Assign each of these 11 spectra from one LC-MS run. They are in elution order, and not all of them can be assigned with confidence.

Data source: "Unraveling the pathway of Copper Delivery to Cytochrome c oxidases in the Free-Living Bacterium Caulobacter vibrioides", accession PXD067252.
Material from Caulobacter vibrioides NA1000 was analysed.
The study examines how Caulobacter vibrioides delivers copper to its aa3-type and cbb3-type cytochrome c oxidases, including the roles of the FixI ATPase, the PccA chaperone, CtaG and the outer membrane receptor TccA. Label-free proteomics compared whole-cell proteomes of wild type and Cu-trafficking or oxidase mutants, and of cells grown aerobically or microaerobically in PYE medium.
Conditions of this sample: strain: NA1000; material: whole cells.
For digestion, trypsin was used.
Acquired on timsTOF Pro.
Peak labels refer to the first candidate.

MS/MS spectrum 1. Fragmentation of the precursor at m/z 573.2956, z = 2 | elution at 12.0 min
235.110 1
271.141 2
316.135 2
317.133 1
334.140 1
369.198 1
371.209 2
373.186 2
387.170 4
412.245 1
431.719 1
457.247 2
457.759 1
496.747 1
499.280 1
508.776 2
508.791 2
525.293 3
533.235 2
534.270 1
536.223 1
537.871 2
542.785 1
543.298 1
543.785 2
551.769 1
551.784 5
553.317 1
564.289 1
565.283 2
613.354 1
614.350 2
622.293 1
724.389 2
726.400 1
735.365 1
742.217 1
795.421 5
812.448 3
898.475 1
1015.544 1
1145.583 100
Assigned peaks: 316.135 -> b3-H2O, 334.140 -> b3, 371.209 -> y6++, 387.170 -> b4-H2O, 457.247 -> y8++, 525.293 -> y4-NH3, 533.235 -> b5, 564.289 -> prec-H2O++, 613.354 -> y5, 724.389 -> y6-NH3, 795.421 -> y7-NH3, 812.448 -> y7, 1145.583 -> prec
Ranked matches:
* MTTAQANRPR | 0.90
Elemental formula: C45H80N18O15S
Monoisotopic mass: 1144.5771 Da
Source protein: Citrate lyase beta chain/citryl-CoA lyase subunit (CCNA_03774, A0A0H3CCF9)
Measured neutral mass: 1144.577 Da

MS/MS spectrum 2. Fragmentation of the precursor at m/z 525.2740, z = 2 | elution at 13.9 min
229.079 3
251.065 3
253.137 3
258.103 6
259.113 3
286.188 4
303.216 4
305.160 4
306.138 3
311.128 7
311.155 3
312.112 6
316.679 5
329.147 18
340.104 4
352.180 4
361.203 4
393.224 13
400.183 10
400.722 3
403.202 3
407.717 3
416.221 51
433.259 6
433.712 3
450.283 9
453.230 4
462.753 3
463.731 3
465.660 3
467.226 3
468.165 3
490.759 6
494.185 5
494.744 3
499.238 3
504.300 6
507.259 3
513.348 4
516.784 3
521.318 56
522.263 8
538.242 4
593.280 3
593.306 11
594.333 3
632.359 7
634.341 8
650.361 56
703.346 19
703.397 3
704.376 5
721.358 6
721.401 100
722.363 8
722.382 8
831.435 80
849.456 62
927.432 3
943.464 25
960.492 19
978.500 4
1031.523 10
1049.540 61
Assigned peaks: 286.188 -> y2-NH3, 303.216 -> y2, 316.679 -> y5-H2O++, 329.147 -> b3, 361.203 -> y6++, 400.183 -> b4, 433.259 -> y3-NH3, 450.283 -> y3, 504.300 -> y4-NH3, 521.318 -> y4, 632.359 -> y5-H2O, 650.361 -> y5, 703.397 -> y6-H2O, 704.376 -> y6-NH3, 721.401 -> y6, 849.456 -> y7, 960.492 -> y8-H2O, 978.500 -> y8, 1049.540 -> prec
Ranked matches:
* AEQAEAFRK | 0.99
Elemental formula: C45H72N14O15
Monoisotopic mass: 1048.5302 Da
Source protein: UvrABC system protein B (uvrB, A0A0H3CCA9)
Measured neutral mass: 1048.533 Da

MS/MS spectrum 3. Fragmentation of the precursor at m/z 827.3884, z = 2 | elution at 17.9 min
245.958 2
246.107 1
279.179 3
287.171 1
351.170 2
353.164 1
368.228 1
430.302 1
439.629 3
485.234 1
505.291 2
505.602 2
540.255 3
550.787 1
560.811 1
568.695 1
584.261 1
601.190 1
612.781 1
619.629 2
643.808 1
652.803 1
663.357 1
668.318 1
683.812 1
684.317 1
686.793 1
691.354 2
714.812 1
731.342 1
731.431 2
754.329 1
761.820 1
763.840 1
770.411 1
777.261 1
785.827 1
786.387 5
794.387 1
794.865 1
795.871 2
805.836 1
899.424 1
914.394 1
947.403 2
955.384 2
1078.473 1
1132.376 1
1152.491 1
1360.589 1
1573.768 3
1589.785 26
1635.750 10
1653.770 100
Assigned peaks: 279.179 -> b3-H2O, 287.171 -> y3-CH4SO, 351.170 -> y3, 368.228 -> b4, 505.291 -> b5, 663.357 -> a7, 691.354 -> b7, 714.812 -> y13++, 754.329 -> b14++, 899.424 -> y8-CH4SO, 1653.770 -> prec
Ranked matches:
* KPAAHADFNYSTGM[+15.9949]K | 0.90
Elemental formula: C72H108N20O23S
Monoisotopic mass: 1652.7617 Da
Source protein: Cytochrome c2 (CCNA_03030, A0A0H3CC26)
Measured neutral mass: 1652.762 Da

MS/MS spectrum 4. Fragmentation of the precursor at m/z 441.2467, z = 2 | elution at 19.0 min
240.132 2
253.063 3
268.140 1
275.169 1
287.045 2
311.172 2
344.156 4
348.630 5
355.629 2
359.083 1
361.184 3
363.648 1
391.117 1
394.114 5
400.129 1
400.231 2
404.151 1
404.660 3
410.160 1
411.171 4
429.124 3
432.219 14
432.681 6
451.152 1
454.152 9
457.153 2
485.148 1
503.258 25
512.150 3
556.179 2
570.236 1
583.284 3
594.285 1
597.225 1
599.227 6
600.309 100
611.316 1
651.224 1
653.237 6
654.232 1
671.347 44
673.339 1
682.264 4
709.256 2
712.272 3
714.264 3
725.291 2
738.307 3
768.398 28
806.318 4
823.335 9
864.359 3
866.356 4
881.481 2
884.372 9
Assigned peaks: 240.132 -> internal-APA, 311.172 -> internal-APAA, 344.156 -> y3-NH3, 361.184 -> y3, 432.219 -> y4, 503.258 -> y5, 583.284 -> y6-NH3, 600.309 -> y6, 671.347 -> y7, 768.398 -> y8, 881.481 -> prec
Ranked matches:
* IPAPAAADR | 0.99
Elemental formula: C38H64N12O12
Monoisotopic mass: 880.4767 Da
Source protein: tRNA/rRNA methyltransferase (CCNA_01691, A0A0H3C8K3)
Measured neutral mass: 880.479 Da

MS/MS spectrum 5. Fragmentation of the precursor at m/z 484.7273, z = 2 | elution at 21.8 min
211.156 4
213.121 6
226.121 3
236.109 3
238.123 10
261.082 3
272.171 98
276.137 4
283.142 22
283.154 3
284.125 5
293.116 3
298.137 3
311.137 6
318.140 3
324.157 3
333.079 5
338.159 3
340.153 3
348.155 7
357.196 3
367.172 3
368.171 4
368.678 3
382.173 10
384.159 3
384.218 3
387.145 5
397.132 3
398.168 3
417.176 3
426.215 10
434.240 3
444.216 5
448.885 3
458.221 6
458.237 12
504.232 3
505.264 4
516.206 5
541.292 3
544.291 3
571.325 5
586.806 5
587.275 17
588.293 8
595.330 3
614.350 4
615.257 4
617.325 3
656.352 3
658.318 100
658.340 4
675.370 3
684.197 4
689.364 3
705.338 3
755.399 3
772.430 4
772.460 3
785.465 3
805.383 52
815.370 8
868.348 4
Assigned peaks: 272.171 -> y2, 283.142 -> a2, 284.125 -> internal-ADP, 311.137 -> b2, 348.155 -> internal-FAE, 382.173 -> b3, 458.237 -> y4, 587.275 -> y5, 658.318 -> y6, 805.383 -> y7
Ranked matches:
* YFAEADPR | 0.99
Elemental formula: C44H61N11O14
Monoisotopic mass: 967.4399 Da
Source protein: 4-hydroxy-2-oxoglutarate aldolase/2-dehydro-3-deoxyphosphogluconate aldolase (CCNA_01562, A0A0H3C6Y5)
Measured neutral mass: 967.440 Da

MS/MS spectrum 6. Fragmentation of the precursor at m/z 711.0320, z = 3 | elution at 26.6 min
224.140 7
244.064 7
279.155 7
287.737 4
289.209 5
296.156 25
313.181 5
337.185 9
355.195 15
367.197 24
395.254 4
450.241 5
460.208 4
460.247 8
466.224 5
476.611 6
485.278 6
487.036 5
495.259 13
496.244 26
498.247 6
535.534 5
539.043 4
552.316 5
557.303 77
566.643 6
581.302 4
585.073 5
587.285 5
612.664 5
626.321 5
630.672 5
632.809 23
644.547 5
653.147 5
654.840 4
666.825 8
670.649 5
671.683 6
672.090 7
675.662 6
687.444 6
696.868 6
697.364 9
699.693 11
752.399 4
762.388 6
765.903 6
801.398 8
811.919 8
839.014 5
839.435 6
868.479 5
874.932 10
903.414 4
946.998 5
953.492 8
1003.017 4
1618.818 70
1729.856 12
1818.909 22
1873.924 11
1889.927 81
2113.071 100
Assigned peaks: 224.140 -> b2-H2O, 279.155 -> y5++, 296.156 -> b3-NH3, 337.185 -> internal-PEK-H2O, 355.195 -> internal-PEK, 367.197 -> b4-NH3, 460.247 -> y4, 495.259 -> b5-H2O, 496.244 -> b5-NH3, 557.303 -> y5, 581.302 -> b11-NH3++, 632.809 -> y12++, 666.825 -> b13-NH3++, 696.868 -> y13++, 697.364 -> y13++ iso1, 801.398 -> y15-NH3++, 839.435 -> y8, 953.492 -> y9, 1618.818 -> y15, 1729.856 -> y16-H2O, 1818.909 -> y17, 1889.927 -> y18
Ranked matches:
* QLAAEPEKPVDNGPQPGDLR | 0.90
Elemental formula: C91H147N27O32
Monoisotopic mass: 2130.0705 Da
Source protein: FlaG superfamily protein (CCNA_01529, A0A0H3C860)
Measured neutral mass: 2130.074 Da

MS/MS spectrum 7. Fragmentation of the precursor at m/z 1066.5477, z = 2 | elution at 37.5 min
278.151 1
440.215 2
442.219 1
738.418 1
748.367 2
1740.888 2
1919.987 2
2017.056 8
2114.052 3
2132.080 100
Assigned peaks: 278.151 -> y2, 440.215 -> b4, 748.367 -> y7, 1919.987 -> y18, 2017.056 -> y19, 2132.080 -> prec
Ranked matches:
* DPQVLIAHPDQGINGIADMK | 0.90
Elemental formula: C92H150N26O30S
Monoisotopic mass: 2131.0732 Da
Source protein: ABC transporter substrate-binding protein (CCNA_02716, A0A0H3CCW7)
Measured neutral mass: 2131.081 Da

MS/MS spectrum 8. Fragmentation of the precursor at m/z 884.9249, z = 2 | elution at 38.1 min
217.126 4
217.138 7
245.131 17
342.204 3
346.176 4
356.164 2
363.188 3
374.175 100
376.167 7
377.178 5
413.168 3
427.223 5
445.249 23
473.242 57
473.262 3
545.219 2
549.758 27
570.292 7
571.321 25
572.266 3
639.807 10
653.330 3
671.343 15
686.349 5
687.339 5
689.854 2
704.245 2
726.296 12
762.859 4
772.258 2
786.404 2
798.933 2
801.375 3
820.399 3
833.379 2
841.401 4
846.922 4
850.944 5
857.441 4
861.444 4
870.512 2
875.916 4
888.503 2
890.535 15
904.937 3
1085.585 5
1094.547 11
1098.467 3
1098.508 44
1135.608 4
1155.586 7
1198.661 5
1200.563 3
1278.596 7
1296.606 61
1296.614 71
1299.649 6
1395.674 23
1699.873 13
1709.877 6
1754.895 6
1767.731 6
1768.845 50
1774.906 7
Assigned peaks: 217.138 -> a2, 245.131 -> b2, 342.204 -> internal-LEV, 346.176 -> a3, 356.164 -> b3-H2O, 374.175 -> b3, 413.168 -> internal-PAED, 445.249 -> a4, 473.242 -> b4, 549.758 -> y10++, 570.292 -> b5, 571.321 -> y5, 639.807 -> y12-H2O++, 653.330 -> b6-H2O, 671.343 -> b6, 686.349 -> y6, 762.859 -> y14++, 801.375 -> y7, 875.916 -> prec-H2O++, 1098.508 -> y10, 1278.596 -> y12-H2O, 1296.606 -> y12, 1395.674 -> y13, 1768.845 -> prec
Ranked matches:
* MLEVPTPAEDDPLGER | 0.99
Elemental formula: C75H121N19O28S
Monoisotopic mass: 1767.8349 Da
Source protein: site-specific DNA-methyltransferase (adenine-specific) (CCNA_00869, A0A0H3C6H9)
Measured neutral mass: 1767.835 Da

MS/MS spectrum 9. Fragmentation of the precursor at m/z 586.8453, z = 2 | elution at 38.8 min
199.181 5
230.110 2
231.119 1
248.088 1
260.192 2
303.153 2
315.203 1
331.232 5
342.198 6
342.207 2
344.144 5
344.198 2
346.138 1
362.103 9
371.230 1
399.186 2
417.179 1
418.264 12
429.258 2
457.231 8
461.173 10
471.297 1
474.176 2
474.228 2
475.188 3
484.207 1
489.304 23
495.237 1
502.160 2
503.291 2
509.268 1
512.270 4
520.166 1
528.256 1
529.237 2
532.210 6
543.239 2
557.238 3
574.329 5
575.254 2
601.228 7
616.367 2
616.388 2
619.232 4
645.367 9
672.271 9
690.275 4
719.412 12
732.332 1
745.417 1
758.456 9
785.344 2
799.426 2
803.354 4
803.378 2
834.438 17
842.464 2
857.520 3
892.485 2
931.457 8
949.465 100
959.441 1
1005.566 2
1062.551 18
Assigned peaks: 429.258 -> y9++, 503.291 -> y5, 574.329 -> y6, 645.367 -> y7, 758.456 -> y8, 857.520 -> y9
Ranked matches:
* IAMVLAAGLGTR | 0.90
Elemental formula: C51H93N15O14S
Monoisotopic mass: 1171.6747 Da
Source protein: N-acetylmuramate alpha-1-phosphate uridylyltransferase (murU, Q9A2M1)
Measured neutral mass: 1171.676 Da

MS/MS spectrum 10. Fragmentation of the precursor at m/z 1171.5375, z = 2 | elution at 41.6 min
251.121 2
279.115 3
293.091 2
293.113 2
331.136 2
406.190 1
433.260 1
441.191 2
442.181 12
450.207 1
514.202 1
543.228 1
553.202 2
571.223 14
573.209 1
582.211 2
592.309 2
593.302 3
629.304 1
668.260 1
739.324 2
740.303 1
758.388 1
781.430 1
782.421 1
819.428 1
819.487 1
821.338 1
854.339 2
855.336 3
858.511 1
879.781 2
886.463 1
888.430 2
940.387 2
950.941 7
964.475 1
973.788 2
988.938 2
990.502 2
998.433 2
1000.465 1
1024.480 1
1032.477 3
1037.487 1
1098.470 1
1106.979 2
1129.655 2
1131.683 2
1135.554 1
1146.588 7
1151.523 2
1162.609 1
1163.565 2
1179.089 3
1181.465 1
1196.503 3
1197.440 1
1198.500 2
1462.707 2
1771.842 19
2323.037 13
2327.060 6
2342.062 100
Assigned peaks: 251.121 -> a2, 279.115 -> b2, 442.181 -> b3, 543.228 -> a4, 553.202 -> b4-H2O, 571.223 -> b4, 592.309 -> y5, 739.324 -> b6, 819.428 -> y7, 854.339 -> b7, 950.941 -> y17++, 1032.477 -> y18++, 1146.588 -> y10, 1196.503 -> b10, 1771.842 -> y16, 2342.062 -> prec
Ranked matches:
* MFYEPADNDLPTENIWSTAK | 0.45
* MFYEPADNDLPTENLWSTAK | 0.45
Measured neutral mass: 2341.060 Da

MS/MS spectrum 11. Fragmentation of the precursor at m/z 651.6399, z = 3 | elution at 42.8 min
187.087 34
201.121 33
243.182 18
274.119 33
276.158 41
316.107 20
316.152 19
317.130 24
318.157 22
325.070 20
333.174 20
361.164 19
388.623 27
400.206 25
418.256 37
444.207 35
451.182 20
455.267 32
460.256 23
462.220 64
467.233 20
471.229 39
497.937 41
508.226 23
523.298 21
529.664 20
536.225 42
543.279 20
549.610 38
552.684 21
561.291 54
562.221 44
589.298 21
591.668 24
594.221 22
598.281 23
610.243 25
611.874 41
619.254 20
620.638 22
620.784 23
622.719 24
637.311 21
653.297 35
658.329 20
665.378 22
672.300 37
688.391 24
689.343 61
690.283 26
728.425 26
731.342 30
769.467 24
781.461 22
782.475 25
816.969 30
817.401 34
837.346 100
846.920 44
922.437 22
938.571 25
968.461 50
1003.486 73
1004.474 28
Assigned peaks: 316.152 -> y3-NH3, 333.174 -> y3, 400.206 -> y7-H2O++, 444.207 -> y4-H2O, 462.220 -> y4, 543.279 -> y5-H2O, 561.291 -> y5, 562.221 -> b5, 689.343 -> y6, 817.401 -> y7, 837.346 -> b8, 1003.486 -> y8
Ranked matches:
* M[+15.9949]VDAEFAGIWQQVEADK | 0.99
Elemental formula: C86H129N21O29S
Monoisotopic mass: 1951.8986 Da
Source protein: Trigger factor (tig, B8GX17)
Measured neutral mass: 1951.898 Da